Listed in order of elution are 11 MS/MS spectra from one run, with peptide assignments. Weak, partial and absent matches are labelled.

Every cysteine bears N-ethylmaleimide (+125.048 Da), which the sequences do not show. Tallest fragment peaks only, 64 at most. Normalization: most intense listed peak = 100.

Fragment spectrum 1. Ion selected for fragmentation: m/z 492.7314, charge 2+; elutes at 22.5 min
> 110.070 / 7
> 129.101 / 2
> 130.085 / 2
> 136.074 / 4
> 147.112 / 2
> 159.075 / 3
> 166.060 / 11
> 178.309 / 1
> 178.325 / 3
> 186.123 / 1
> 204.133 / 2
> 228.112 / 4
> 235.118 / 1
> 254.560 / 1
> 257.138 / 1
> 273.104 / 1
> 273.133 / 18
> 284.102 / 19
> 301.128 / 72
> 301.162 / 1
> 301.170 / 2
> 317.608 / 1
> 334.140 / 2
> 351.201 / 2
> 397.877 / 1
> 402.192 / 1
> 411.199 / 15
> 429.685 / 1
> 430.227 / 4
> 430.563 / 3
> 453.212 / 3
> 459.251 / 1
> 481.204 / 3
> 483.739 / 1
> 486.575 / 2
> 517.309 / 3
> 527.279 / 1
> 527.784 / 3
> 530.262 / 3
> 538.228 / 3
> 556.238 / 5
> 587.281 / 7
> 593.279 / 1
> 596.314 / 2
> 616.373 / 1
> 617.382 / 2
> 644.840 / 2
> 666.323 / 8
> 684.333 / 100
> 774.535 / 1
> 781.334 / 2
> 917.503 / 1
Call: none found

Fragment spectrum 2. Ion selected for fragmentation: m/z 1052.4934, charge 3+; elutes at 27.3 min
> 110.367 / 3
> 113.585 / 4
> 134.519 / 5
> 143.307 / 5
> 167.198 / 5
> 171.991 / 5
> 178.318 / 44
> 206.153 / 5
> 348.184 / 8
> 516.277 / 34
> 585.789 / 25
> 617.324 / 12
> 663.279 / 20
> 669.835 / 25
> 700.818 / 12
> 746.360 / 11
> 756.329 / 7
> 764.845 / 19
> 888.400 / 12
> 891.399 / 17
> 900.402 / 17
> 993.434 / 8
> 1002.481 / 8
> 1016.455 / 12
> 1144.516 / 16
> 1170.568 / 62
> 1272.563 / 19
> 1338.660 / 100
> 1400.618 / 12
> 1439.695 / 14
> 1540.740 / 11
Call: N[Deamidated]GGAPHQPQQQQQQSTTPAPAANAETPASNK [very likely, 90%]
Backbone bonds with an ion: 16 of 30
Peaks accounted for: y3 (348.184), y5 (516.277), y12++ (585.789), y6 (617.324), b7 (663.279), y14++ (669.835), b13++ (700.818), y7 (746.360), b14-NH3++ (756.329), b14++ (764.845), b9 (888.400), b17-H2O++ (900.402), y10 (1002.481), b10 (1016.455), b11 (1144.516), y12 (1170.568), b12 (1272.563), y14 (1338.660), b13 (1400.618), y15 (1439.695), y16 (1540.740)

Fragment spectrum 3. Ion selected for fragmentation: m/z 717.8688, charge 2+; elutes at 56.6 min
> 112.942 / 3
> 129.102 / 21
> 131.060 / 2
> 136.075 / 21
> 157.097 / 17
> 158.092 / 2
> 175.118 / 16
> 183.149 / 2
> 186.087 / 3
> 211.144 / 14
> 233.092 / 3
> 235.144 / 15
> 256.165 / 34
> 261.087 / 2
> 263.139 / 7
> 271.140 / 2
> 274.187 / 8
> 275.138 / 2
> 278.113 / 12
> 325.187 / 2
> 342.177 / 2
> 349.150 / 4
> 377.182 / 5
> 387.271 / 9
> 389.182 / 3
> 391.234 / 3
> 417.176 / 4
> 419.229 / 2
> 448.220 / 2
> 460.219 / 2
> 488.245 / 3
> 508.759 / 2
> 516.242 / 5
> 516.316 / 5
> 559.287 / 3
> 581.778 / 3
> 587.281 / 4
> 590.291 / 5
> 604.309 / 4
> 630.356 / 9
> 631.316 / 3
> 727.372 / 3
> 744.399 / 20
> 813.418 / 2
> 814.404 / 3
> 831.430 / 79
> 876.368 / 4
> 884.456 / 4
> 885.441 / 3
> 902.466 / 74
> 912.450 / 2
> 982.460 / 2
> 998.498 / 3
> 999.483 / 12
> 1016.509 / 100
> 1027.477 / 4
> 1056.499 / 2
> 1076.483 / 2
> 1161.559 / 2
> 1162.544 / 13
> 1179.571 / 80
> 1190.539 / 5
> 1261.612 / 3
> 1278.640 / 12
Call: GVVYNASNNELVR [near certain, 99%]
Backbone bonds with an ion: 11 of 12
Peaks accounted for: a2 (129.102), Imm-Y (136.075), b2 (157.097), y1-NH3 (158.092), y1 (175.118), internal NA (186.087), internal VY-CO (235.144), b3 (256.165), internal VY (263.139), y2 (274.187), internal YN (278.113), internal YNA (349.150), internal VYN (377.182), y3 (387.271), a4 (391.234), b4 (419.229), internal VYNA (448.220), y9++ (508.759), b5-NH3 (516.242), y4 (516.316), y10-NH3++ (581.778), b6-NH3 (587.281), y10++ (590.291), b6 (604.309), y5 (630.356), y11-NH3++ (631.316), y6-NH3 (727.372), y6 (744.399), y7-H2O (813.418), y7-NH3 (814.404), y7 (831.430), y8-H2O (884.456), y8-NH3 (885.441), y8 (902.466), y9-H2O (998.498), y9-NH3 (999.483), y9 (1016.509), b11 (1161.559), y10-NH3 (1162.544), y10 (1179.571), y11-NH3 (1261.612), y11 (1278.640)

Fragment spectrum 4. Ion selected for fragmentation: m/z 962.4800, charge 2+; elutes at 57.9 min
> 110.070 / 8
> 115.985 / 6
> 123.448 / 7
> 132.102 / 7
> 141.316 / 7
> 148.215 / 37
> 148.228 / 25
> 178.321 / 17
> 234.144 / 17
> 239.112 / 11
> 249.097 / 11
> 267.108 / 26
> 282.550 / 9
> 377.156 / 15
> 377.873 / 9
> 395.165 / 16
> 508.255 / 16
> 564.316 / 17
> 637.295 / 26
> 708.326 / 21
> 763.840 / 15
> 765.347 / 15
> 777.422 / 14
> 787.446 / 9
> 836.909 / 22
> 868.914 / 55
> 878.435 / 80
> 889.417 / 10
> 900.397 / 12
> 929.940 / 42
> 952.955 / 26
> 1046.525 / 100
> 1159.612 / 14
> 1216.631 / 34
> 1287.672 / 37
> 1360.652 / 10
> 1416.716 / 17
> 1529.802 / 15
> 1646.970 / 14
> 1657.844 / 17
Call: HEQLEAGLPGDNVGFNVK [near certain, 99%]
Backbone bonds with an ion: 10 of 17
Peaks accounted for: Imm-H (110.070), a2 (239.112), b2-H2O (249.097), b2 (267.108), b3-H2O (377.156), b3 (395.165), b4 (508.255), y5 (564.316), b5 (637.295), b6 (708.326), b7 (765.347), y7 (777.422), b8 (878.435), b17++ (889.417), y10 (1046.525), y11 (1159.612), y12 (1216.631), y13 (1287.672), b13 (1360.652), y14 (1416.716), y15 (1529.802), y16 (1657.844)

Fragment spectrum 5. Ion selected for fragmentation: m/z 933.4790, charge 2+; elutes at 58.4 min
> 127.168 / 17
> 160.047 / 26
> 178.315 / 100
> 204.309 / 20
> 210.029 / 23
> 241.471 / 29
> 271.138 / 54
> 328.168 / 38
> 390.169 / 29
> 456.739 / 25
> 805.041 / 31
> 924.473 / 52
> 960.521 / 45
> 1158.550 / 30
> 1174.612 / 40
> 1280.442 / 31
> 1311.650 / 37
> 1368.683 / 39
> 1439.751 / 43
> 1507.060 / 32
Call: MPVVAGHDVIAQAQSGTGK [very likely, 90%]
Backbone bonds with an ion: 6 of 18
Peaks accounted for: internal AQA (271.138), b3 (328.168), precursor-H2O++ (924.473), y10 (960.521), y12 (1174.612), y13 (1311.650), y14 (1368.683), y15 (1439.751)

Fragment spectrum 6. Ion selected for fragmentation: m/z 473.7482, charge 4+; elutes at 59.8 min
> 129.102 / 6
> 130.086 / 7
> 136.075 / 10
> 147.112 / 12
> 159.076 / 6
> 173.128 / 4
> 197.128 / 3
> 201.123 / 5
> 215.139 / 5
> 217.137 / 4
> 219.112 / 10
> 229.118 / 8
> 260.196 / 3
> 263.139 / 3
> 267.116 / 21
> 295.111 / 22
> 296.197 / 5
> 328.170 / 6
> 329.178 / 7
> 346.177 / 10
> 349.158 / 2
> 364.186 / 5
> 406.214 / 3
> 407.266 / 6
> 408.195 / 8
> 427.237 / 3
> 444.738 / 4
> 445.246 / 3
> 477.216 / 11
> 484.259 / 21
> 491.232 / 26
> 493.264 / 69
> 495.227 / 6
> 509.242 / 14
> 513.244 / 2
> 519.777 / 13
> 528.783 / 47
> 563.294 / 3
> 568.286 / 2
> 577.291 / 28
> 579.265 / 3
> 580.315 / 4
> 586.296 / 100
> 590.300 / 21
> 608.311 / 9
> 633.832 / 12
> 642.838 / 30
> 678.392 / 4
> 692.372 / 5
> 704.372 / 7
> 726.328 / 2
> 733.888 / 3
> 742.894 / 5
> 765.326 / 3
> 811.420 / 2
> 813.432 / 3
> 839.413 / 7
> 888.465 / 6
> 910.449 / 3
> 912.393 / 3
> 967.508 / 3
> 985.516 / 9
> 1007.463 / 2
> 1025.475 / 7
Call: YMITVIDAPGH[Oxidation]RDFIK [likely, 70%]
Peaks accounted for: y1-H2O (129.102), y1-NH3 (130.086), Imm-Y (136.075), y1 (147.112), internal TV-CO (173.128), internal IT-H2O (197.128), internal TV (201.123), internal IT (215.139), internal ID (229.118), y2 (260.196), a2 (267.116), b2 (295.111), internal MIT-H2O (328.170), y8+++ (329.178), internal MIT (346.177), y3 (407.266), b3 (408.195), y7++ (444.738), internal MITV (445.246), y8-H2O++ (484.259), b4-H2O (491.232), y8++ (493.264), b4 (509.242), y9-H2O++ (519.777), y9++ (528.783), y10-H2O++ (577.291), internal PGH[Oxidation]RD (579.265), a5 (580.315), y10++ (586.296), b5-H2O (590.300), b5 (608.311), y11-H2O++ (633.832), y11++ (642.838), y5 (678.392), y12++ (692.372), internal PGH[Oxidation]RDF (726.328), y13-H2O++ (733.888), y13++ (742.894), y6-H2O (813.432), y7 (888.465), y8-H2O (967.508), y8 (985.516)

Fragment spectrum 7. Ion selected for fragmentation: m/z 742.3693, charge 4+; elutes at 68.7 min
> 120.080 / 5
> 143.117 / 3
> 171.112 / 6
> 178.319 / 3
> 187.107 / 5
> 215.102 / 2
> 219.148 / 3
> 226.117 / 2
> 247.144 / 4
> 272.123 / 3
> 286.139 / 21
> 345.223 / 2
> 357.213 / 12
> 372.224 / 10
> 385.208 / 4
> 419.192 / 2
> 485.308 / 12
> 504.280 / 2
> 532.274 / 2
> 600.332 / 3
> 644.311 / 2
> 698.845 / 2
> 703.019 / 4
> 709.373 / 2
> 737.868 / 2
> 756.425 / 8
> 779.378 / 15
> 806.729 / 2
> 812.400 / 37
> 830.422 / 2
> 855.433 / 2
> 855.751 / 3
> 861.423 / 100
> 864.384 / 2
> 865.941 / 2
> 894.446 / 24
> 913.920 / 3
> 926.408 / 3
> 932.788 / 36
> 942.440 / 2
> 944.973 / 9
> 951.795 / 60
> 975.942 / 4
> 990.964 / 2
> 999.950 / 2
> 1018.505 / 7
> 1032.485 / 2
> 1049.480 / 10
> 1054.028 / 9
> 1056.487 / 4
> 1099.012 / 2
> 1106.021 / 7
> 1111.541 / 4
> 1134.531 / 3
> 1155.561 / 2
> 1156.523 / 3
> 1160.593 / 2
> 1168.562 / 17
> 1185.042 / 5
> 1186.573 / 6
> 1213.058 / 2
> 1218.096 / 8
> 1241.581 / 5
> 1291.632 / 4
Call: LGDVFVNDAFGTAHRAHS[Dehydrated]SM[Oxidation]VGVDLPQK [long shot, 25%] / LGDVFVNDAFGTAHRAHSS[Dehydrated]M[Oxidation]VGVDLPQK [long shot, 25%] / LGDVFVNDAFGTAHRAH[Oxidation]S[Dehydrated]SMVGVDLPQK [long shot, 20%] / LGDVFVNDAFGTAH[Oxidation]RAHS[Dehydrated]SMVGVDLPQK [long shot, 20%]
Too few site-determining ions to place the modification firmly.
Peaks accounted for (first sequence): Imm-F (120.080), a2 (143.117), b2 (171.112), internal DV-CO (187.107), internal DV (215.102), internal VF-CO (219.148), internal PQ (226.117), internal VF (247.144), internal GDV (272.123), b3 (286.139), a4 (357.213), y3 (372.224), b4 (385.208), internal GDVF (419.192), y4 (485.308), a5 (504.280), b5 (532.274), y5 (600.332), y20+++ (703.019), precursor-H2O++++ (737.868), y7 (756.425), y22+++ (779.378), y23+++ (812.400), y15++ (830.422), y24+++ (861.423), y16++ (865.941), y25+++ (894.446), y26+++ (932.788), y18++ (944.973), y27+++ (951.795), y19++ (1018.505), y20++ (1054.028), b20++ (1056.487), b21++ (1106.021), y21++ (1111.541), b22++ (1134.531), y22++ (1168.562), y23++ (1218.096), b24++ (1241.581), y24++ (1291.632)

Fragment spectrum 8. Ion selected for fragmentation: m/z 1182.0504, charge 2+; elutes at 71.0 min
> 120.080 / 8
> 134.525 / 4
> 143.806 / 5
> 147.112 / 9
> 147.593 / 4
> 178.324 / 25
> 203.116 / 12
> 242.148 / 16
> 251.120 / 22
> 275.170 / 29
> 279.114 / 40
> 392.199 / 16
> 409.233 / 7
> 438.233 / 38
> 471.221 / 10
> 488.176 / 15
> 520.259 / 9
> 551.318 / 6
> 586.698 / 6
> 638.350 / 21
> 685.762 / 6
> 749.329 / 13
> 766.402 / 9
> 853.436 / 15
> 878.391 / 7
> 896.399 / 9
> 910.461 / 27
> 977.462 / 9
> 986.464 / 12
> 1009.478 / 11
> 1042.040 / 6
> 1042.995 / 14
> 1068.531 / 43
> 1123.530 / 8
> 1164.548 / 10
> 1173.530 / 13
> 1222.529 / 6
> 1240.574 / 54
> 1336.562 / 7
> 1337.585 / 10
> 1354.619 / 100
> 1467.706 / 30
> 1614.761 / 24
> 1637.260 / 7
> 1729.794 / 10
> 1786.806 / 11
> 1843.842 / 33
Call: FMIQGGDFINGDGTGSQSIYGAK [near certain, 99%]
Backbone bonds with an ion: 18 of 22
Peaks accounted for: Imm-F (120.080), y1 (147.112), internal IQ (242.148), a2 (251.120), y3 (275.170), b2 (279.114), b3 (392.199), y4 (438.233), b4 (520.259), y5 (551.318), y6 (638.350), b7 (749.329), y7 (766.402), y8 (853.436), b8-H2O (878.391), b8 (896.399), y9 (910.461), y20++ (986.464), b9 (1009.478), y21++ (1042.995), y11 (1068.531), b10 (1123.530), precursor-NH3++ (1173.530), y13 (1240.574), y14-NH3 (1337.585), y14 (1354.619), y15 (1467.706), y16 (1614.761), y17 (1729.794), y18 (1786.806), y19 (1843.842)

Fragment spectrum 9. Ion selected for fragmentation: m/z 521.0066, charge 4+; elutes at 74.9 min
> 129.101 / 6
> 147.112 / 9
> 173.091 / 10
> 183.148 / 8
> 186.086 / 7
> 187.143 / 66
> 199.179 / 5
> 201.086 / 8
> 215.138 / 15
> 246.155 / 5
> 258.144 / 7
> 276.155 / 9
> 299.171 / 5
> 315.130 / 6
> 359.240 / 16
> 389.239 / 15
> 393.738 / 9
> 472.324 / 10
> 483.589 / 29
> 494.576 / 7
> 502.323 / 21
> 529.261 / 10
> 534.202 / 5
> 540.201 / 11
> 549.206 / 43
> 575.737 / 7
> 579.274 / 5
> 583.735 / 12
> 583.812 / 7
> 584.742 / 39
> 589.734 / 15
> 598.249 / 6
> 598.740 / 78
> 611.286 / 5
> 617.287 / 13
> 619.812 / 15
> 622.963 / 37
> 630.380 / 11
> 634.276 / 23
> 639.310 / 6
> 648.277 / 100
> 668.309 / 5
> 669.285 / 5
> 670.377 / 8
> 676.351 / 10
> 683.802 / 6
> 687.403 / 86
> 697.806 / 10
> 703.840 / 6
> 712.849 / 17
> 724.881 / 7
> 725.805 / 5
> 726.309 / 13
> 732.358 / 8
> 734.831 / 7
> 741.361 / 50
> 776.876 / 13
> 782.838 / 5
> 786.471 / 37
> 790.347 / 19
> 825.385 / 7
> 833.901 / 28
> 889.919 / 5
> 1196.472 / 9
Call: TIAENAGEEGSVVVGQLLEK with a calcium ion in place of two protons (+37.947 Da); the site is not settled [very likely, 90%]
Peaks accounted for: y1-H2O (129.101), y1 (147.112), internal AE-CO (173.091), internal NA (186.086), a2 (187.143), internal AE (201.086), b2 (215.138), y2-H2O (258.144), y2 (276.155), internal GQL (299.171), internal AEN (315.130), y3 (389.239), y7++ (393.738), y4 (502.323), b5 (529.261), y5 (630.380), b7-H2O (639.310), y6-NH3 (670.377), y6 (687.403), y13-H2O++ (703.840), y13++ (712.849), y14-H2O++ (732.358), y14++ (741.361), y15++ (776.876), y7 (786.471), y16-NH3++ (825.385), y16++ (833.901), b12 (1196.472)

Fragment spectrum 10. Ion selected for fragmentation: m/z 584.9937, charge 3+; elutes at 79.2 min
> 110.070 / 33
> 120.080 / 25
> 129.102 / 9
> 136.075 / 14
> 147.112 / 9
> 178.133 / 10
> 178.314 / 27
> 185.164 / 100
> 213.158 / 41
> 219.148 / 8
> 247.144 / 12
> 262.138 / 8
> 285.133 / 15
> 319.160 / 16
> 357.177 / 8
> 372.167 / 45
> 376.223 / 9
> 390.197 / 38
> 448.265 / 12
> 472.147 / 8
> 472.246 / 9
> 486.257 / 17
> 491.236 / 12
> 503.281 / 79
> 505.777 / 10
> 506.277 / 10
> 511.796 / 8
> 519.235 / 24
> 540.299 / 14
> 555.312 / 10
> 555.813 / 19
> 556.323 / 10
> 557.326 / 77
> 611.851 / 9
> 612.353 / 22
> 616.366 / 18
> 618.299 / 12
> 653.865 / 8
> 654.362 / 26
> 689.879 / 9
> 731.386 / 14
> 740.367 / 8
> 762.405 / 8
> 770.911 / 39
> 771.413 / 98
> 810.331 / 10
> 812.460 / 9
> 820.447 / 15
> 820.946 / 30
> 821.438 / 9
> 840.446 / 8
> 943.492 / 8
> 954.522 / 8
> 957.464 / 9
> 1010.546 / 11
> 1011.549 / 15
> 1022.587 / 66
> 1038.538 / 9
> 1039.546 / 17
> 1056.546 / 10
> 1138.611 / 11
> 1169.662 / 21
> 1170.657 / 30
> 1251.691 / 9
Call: LVYAHFPIN[Ammonia-loss]VIIAGDK [likely, 75%]
Peaks accounted for: Imm-H (110.070), Imm-F (120.080), y1-H2O (129.102), Imm-Y (136.075), y1 (147.112), a2 (185.164), b2 (213.158), y2 (262.138), internal HF (285.133), y3 (319.160), internal IAGD (357.177), internal YAH (372.167), b3 (376.223), y4 (390.197), y5-NH3 (486.257), y5 (503.281), y10++ (511.796), internal YAHF (519.235), y6 (616.366), y12++ (653.865), b6 (731.386), y14-NH3++ (762.405), y14++ (770.911), y15++ (820.447), a9 (1010.546), y10 (1022.587), b9 (1038.538), y11 (1169.662)

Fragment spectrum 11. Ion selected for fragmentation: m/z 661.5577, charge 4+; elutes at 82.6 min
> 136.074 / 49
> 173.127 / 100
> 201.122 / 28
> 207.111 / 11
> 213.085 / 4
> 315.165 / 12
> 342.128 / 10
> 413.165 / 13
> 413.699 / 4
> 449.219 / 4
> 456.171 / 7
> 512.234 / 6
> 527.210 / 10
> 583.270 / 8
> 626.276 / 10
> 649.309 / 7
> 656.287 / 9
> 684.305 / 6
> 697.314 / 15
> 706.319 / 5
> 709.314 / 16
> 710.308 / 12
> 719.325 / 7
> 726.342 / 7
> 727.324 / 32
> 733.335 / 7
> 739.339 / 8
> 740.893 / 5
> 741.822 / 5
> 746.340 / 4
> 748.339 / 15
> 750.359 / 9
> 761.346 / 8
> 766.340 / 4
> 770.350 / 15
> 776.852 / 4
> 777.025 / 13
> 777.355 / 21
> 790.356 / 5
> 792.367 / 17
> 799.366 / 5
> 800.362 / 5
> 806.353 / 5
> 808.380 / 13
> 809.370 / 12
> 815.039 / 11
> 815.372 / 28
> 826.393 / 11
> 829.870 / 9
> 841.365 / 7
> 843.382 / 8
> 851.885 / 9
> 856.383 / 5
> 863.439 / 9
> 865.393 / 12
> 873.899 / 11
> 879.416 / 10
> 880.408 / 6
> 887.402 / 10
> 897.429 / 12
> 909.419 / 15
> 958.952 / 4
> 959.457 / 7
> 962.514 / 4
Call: unassigned

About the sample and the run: Species in the dataset: Yarrowia lipolytica and Rhodotorula toruloides. Sample conditions: strain: IFO0880; material: cells; method: label-free data-dependent acquisition, Orbitrap Fusion Lumos. Protease for the digest: trypsin. Ion dissociation was performed by HCD.